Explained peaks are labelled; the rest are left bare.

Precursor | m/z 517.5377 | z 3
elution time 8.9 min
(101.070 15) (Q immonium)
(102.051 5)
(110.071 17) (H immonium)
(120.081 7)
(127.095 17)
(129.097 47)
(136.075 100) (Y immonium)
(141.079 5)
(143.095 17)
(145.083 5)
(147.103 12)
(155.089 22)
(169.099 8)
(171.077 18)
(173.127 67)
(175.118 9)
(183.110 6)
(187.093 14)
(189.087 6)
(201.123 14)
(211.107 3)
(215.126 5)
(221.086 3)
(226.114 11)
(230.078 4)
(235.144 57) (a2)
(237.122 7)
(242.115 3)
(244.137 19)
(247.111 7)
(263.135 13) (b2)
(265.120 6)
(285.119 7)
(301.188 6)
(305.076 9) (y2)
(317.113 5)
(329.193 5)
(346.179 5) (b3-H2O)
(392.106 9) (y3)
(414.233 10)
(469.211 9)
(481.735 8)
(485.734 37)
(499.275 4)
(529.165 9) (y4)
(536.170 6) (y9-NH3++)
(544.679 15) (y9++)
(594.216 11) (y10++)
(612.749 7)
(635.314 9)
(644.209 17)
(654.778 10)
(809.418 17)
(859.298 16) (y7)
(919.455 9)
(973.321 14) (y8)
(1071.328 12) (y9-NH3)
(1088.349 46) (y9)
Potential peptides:
  VYTVDNSQDHSHC(mmts) | very strong, 99%
PTMs: methylthio (MMTS) blocking on C13 | Theoretical neutral mass: 1549.5926 Da | Share of listed intensity explained: 41% | Bonds covered: 8 of 12 | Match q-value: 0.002 | Protein's organism: Saccharomyces cerevisiae | Measured neutral mass: 1549.591 Da | Termini: one end was not made by the enzyme

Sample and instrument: The biological source of the sample is Saccharomyces cerevisiae. Experimental condition: material: extracellular vesicles. Digestion of the proteins employed trypsin. Run on Q Exactive.